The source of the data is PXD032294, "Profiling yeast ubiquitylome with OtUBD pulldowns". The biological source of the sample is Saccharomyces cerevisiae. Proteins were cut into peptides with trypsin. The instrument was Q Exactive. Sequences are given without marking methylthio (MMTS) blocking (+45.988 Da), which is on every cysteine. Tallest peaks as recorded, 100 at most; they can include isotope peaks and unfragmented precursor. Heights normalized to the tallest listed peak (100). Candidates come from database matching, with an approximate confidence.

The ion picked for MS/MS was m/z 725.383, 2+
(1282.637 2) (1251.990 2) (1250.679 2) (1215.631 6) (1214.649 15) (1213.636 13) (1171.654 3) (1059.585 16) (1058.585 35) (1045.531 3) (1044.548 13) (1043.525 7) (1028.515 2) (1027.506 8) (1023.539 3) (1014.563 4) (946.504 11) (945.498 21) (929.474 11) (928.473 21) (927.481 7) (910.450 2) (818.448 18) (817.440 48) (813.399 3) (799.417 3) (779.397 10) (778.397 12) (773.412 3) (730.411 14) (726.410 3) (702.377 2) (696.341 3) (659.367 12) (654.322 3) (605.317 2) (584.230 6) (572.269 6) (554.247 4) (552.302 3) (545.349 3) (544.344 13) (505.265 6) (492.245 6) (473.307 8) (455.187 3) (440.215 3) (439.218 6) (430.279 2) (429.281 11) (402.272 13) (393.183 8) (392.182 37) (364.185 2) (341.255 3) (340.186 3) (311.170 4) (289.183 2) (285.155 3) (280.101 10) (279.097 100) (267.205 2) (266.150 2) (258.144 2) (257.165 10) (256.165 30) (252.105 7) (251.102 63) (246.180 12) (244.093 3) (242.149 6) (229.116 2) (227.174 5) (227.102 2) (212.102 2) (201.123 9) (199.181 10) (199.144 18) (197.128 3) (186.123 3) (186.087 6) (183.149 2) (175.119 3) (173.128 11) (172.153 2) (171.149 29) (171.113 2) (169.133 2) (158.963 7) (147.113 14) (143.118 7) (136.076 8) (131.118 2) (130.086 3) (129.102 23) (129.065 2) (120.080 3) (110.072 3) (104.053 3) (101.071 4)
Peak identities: 147.113 [y1 +K] | 246.180 [y2 +V] | 402.272 [y4 +GV] | 473.307 [y5 +A] | 544.344 [y6 +A] | 659.367 [y7 +D] | 730.411 [y8 +A] | 817.440 [y9 +S] | 945.498 [y10 +Q] | 1058.585 [y11 +L] | 1171.654 [y12 +I] | 279.097 [b2 +DY] | 392.182 [b3 +I] | 505.265 [b4 +L] | 129.102 [y1-H2O] | 130.086 [y1-NH3] | 927.481 [y10-H2O] | 928.473 [y10-NH3] | 251.102 [a2] | 364.185 [a3] | 129.065 [AG internal] | 171.149 [VV-CO internal] | 199.144 [VV internal] | 199.181 [IL-CO internal] | 227.174 [IL internal] | 242.149 [LQ internal] | 256.165 [GVV internal] | 101.071 [immonium Q] | 136.076 [immonium Y] | 172.153 [VV-CO internal+i] | 252.105 [a2+i] | 280.101 [b2+i] | 393.183 [b3+i] | 545.349 [y6+i] | 818.448 [y9+i] | 929.474 [y10-NH3+i] | 946.504 [y10+i] | 1059.585 [y11+i]
Rank 1: DYILQSADAAGVVK, probability 99%
Formula: C64H104N16O22 | Theoretical neutral mass: 1448.7511 Da | Matched intensity: 70% | Bonds covered: 11 of 13 | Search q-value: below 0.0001 | Species: Saccharomyces cerevisiae | Observed mass: 1448.751 Da | Order not shown by the fragments: D1-Y2, G11-V12